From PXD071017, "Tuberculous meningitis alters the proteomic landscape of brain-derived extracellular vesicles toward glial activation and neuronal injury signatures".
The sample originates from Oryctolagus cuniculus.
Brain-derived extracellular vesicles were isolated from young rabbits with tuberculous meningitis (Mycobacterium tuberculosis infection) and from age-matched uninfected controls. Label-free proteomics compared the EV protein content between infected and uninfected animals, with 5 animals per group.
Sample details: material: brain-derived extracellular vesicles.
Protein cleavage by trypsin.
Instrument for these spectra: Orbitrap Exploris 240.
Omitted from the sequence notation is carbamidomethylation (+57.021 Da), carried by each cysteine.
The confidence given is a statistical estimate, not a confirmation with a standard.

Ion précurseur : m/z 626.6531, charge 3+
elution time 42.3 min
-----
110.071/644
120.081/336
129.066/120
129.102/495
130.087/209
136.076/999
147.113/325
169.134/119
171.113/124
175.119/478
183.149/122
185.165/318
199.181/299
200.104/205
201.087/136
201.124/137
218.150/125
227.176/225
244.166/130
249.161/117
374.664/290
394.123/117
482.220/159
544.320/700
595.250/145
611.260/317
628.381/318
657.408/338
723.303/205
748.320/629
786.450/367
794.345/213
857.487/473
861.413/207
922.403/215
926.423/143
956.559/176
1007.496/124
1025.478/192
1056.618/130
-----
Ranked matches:
1. EQHEAQAQVAELGAQLR: 0.99
Monoisotopic mass: 1876.9391 Da; Bonds covered: 9 of 16; Protein match: Nuclear mitotic apparatus protein 1 (NUMA1, G1U6N8); Precursor neutral mass: 1876.937 Da; Residues the ladder does not order: E1-A5, G13-L16
Interpreted peaks: imm. H at 110.07; y1+ at 175.12; y5+ at 544.32; b5+ at 595.25; y6+ at 657.41; b6+ at 723.30; y7+ at 786.45; b7+ at 794.35; y8+ at 857.49; b8+ at 922.40; y9+ at 956.56